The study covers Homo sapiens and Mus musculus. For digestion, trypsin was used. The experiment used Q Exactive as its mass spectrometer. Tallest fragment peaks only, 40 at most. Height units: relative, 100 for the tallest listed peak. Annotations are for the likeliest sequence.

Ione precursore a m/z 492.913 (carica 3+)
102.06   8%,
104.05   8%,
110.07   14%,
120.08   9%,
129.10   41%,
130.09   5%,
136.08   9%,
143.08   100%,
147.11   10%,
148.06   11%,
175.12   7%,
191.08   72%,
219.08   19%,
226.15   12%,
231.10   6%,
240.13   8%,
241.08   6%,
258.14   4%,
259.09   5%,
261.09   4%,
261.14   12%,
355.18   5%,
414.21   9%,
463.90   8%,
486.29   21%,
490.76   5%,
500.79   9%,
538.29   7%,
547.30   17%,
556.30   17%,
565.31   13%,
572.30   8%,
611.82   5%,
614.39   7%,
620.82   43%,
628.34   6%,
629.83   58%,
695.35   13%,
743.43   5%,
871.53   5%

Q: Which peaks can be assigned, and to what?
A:
y1 148.06
y2 261.14
y4 486.29
y5 614.39
y6 743.43
y7 871.53
y8(2+) 500.79
y9(2+) 565.31
y10(2+) 629.83
y11(2+) 695.35
y11(3+) 463.90
b2 219.08
y9-H2O(2+) 556.30
y10-H2O(2+) 620.82
a2 191.08
int. KP 226.15
int. EE-CO 231.10
int. EK-H2O 240.13
int. EE-H2O 241.08
int. EK 258.14
int. EE 259.09
int. ME 261.09
immonium E 102.06
immonium M 104.05

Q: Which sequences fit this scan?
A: {"SMEEEKEKPKLE": 0.99}